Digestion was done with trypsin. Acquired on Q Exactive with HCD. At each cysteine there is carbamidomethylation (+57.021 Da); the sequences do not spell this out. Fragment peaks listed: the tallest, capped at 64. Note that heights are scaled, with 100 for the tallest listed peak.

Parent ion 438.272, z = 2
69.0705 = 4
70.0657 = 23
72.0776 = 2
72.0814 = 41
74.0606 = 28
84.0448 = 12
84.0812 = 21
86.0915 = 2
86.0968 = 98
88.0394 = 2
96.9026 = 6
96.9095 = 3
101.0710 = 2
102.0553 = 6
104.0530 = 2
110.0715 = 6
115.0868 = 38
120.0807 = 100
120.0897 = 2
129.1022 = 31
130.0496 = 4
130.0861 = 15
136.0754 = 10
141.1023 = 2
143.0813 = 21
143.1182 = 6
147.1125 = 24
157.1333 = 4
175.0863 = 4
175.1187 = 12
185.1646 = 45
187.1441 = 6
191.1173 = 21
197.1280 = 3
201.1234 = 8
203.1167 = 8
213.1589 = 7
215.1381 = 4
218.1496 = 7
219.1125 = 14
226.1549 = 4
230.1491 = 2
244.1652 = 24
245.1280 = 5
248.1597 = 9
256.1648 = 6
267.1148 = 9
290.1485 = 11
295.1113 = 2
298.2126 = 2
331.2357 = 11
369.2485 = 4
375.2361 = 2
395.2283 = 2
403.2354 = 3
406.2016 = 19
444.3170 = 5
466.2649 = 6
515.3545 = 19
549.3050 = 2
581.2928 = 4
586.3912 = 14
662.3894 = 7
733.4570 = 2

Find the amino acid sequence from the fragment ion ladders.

Converting the precursor at m/z 438.272 (2+) to neutral mass gives 874.529 Da.

y ions: C-terminus first, starting mass water plus a proton (19.018):
y1 147.1125: +128.0947 = K
y2 218.1496: +71.0371 = A
y3 331.2357: +113.0861 = L/I
y4 444.3170: +113.0813 = L/I
y5 515.3545: +71.0375 = A
y6 586.3912: +71.0367 = A
y7 733.4570: +147.0658 = F
The gap from the last y ion to the whole peptide (MH+) is 142.08, which corresponds to possibly A + A

The b series is read from the N-terminus and starts from a proton (1.007):
b2 143.0813: +142.0740 = possibly A + A
b3 290.1485: +147.0672 = F

Sequence with mass gaps: [142.0740 Da]FAALLAK. Mass does not tell L from I, so L stands for either.

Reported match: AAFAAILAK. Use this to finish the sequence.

Gap 142.0740 -> AA (142.074)
Calculated mass 874.528 Da; observed 874.529 Da.

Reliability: 99%
Explained peaks: 147.1125 y1, 218.1496 y2, 331.2357 y3, 444.3170 y4, 515.3545 y5, 586.3912 y6, 733.4570 y7, 143.0813 b2, 290.1485 b3, 129.1022 y1-H2O, 130.0861 y1-NH3, 201.1234 y2-NH3, 115.0868 a2, 191.1173 internal AF-CO, 219.1125 internal AF, 256.1648 internal AAI, 298.2126 internal AIL, 369.2485 internal AAIL, 403.2354 internal FAAI, 84.0812 Imm-K-NH3, 86.0968 Imm-L/I, 120.0807 Imm-F